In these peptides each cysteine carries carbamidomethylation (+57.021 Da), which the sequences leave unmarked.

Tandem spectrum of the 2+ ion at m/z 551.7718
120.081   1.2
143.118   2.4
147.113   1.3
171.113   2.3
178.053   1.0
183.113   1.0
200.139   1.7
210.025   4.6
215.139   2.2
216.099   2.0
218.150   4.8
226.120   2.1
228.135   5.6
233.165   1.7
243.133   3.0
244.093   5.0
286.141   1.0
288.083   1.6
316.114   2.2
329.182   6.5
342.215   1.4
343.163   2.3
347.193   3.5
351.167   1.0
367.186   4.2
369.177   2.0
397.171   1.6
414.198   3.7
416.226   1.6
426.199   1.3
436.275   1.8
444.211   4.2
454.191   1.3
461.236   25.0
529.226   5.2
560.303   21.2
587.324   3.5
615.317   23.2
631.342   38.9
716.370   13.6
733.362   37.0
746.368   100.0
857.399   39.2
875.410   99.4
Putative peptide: GGLEDAVNEAK
Match confidence: almost certain
Molecular formula: C45H75N13O19 | Monoisotopic mass: 1101.5302 Da | Error: -1.1 ppm | Explained intensity: 77% | Cleavages seen: 8 of 10 | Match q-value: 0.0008 | Source protein: Collagen alpha-1(VI) chain (COL6A1, P12109) | Observed mass: 1101.529 Da | Specificity: one end was not made by the enzyme | Order not shown by the fragments: G1-L3
Annotation: 746.368 [y7] | 875.410 [y8] | 857.399 [y8-H2O] | 631.342 [y6] | 461.236 [y4] | 560.303 [y5] | 329.182 [y3-H2O] | 228.135 [b3] | 244.093 [int(NE)] | 218.150 [y2] | 444.211 [y4-NH3] | 414.198 [int(AVNE)] | 347.193 [y3] | 243.133 [int(LE)] | 143.118 [int(GL-CO)] | 171.113 [int(GL)] | 343.163 [int(VNE)] | 215.139 [int(LE-CO)] | 316.114 [int(EDA)] | 216.099 [int(NE-CO)] | 200.139 [a3] | 454.191 [b5-H2O] | 147.113 [y1] | 286.141 [int(DAV)]

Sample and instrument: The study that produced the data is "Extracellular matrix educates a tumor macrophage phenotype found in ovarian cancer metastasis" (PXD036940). Sample species: Homo sapiens. Experimental condition: clinical group: ovarian cancer metastasis; extract: ECM enrichment, urea solubilization, trypsin digest. Digestion: trypsin. The instrument used was Q Exactive.